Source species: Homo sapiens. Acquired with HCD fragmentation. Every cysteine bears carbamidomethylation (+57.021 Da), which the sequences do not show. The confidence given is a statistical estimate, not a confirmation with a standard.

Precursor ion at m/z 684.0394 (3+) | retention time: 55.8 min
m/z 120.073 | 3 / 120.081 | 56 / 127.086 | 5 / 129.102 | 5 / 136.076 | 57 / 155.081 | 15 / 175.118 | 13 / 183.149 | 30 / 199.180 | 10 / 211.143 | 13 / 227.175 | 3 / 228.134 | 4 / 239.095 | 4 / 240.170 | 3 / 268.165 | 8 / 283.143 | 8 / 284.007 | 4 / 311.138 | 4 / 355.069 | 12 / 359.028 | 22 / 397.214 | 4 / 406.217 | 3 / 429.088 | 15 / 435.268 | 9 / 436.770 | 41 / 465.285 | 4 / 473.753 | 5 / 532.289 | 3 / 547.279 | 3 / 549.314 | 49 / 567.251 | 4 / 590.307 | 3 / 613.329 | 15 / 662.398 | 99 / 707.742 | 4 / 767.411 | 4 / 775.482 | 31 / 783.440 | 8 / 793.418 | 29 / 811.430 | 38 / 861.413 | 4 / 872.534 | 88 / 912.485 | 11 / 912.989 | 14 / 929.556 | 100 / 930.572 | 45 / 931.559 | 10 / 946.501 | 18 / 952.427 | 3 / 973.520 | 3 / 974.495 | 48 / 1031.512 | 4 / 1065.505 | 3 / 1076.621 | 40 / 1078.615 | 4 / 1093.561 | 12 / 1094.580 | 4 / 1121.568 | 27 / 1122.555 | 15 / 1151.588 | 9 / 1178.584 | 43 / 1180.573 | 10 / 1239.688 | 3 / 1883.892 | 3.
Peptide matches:
* LIDRDPTYFGPILNFLR | 99%
Elemental formula: C97H148N24O25; Bond coverage: 11 of 16; Protein match: BTB/POZ domain-containing protein KCTD17 (KCTD17, Q8N5Z5); Location: 70-86; Organism: Homo sapiens; Residues the ladder does not order: D3-D5, P6-T7, F15-L16
Assignments: Imm-F 120.081 | int GP-CO 127.086 | Imm-Y 136.076 | int GP 155.081 | y1 175.118 | int PI-CO 183.149 | a2 199.180 | int PI 211.143 | b2 227.175 | int LN 228.134 | int GPI 268.165 | int YF-CO 283.143 | int YF 311.138 | b7-H2O++ 397.214 | b7++ 406.217 | y3 435.268 | y7++ 436.770 | y8++ 465.285 | y4-NH3 532.289 | y4 549.314 | b5 613.329 | y5 662.398 | y6 775.482 | a7 783.440 | b7-H2O 793.418 | b7 811.430 | y7 872.534 | y8 929.556 | a8 946.501 | b8 974.495 | y9 1076.621 | a9 1093.561 | b9 1121.568 | b10 1178.584 | y10 1239.688